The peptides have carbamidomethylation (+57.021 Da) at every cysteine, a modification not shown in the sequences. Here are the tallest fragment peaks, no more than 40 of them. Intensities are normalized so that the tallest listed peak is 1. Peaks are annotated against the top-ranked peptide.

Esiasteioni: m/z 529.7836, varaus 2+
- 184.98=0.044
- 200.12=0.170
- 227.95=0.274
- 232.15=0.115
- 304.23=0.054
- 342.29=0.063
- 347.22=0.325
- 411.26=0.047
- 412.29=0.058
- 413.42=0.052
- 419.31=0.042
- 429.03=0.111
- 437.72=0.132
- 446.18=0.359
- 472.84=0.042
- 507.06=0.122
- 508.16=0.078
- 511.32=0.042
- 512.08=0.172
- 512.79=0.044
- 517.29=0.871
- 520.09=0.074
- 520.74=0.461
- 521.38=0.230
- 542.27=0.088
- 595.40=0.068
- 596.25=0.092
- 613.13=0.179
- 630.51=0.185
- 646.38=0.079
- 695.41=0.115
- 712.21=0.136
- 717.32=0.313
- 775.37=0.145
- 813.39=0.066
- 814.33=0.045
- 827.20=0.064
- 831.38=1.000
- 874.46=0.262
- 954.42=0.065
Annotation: 200.12 -> a2, 227.95 -> b2, 232.15 -> y2, 342.29 -> b3, 347.22 -> y3, 411.26 -> b4-H2O, 412.29 -> b4-NH3, 429.03 -> b4, 446.18 -> y4, 472.84 -> y9++, 517.29 -> y5, 520.74 -> prec-H2O++, 542.27 -> b5, 595.40 -> b6-H2O, 596.25 -> b6-NH3, 613.13 -> b6, 630.51 -> y6, 695.41 -> b7-NH3, 712.21 -> b7, 717.32 -> y7, 813.39 -> y8-H2O, 827.20 -> b8, 831.38 -> y8
Best hit: NLNSLAVDGR - 99%
Mods: none
Theoretical neutral mass: 1057.5516 Da
Share of listed intensity explained: 76%
Cleavages seen: 8 of 9
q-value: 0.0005
Species: Oryza sativa
Neutral mass: 1057.553 Da

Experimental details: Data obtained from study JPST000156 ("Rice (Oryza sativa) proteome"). The biological material was derived from Oryza sativa. Experimental condition: material: undifferentiated cultured cells; extract: tryptic digest; fraction: SCX fraction 2. Proteolysis: trypsin. The instrument was LTQ Orbitrap. Fragment m/z values are accurate only to about 0.5.